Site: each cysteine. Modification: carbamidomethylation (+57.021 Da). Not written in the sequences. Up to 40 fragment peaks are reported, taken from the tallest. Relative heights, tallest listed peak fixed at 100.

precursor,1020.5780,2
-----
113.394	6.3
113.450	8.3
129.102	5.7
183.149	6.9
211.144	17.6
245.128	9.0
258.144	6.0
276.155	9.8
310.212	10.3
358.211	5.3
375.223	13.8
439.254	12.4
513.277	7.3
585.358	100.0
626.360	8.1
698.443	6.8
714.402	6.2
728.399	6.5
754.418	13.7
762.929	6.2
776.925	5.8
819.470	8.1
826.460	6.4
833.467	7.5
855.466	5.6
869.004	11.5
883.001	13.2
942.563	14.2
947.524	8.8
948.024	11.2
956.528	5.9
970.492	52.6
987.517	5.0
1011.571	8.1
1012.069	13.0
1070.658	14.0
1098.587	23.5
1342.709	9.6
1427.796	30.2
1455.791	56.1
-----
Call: LRNELQTDKPFIPLVEK (confident, 99%)
PTMs: none
Theoretical neutral mass: 2039.1415 Da
Error: -0.0 ppm
Bonds covered: 12 of 16
Assignments: y1-H2O 129.102, int IP-CO 183.149, int IP 211.144, int PF 245.128, y2-H2O 258.144, y2 276.155, int PLV 310.212, int PFI 358.211, y3 375.223, int PLVE 439.254, b4 513.277, y5 585.358, b5 626.360, y6 698.443, b12^2 728.399, b6 754.418, b13^2 776.925, b14^2 833.467, b7 855.466, b15^2 883.001, y8 942.563, b16^2 947.524, b16^2+i 948.024, b8 970.492, parent-H2O^2 1011.571, parent-NH3^2 1012.069, y9 1070.658, b9 1098.587, b11 1342.709, a12 1427.796, b12 1455.791

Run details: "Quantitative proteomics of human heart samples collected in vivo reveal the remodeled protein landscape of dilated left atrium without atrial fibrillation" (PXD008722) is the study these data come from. The sample comes from Homo sapiens. Recorded for this sample: material: right atrium biopsy; clinical group: mitral valve regurgitation; fraction: 12. Cleavage enzyme: trypsin. Spectra were acquired by HCD fragmentation; the instrument was Q Exactive.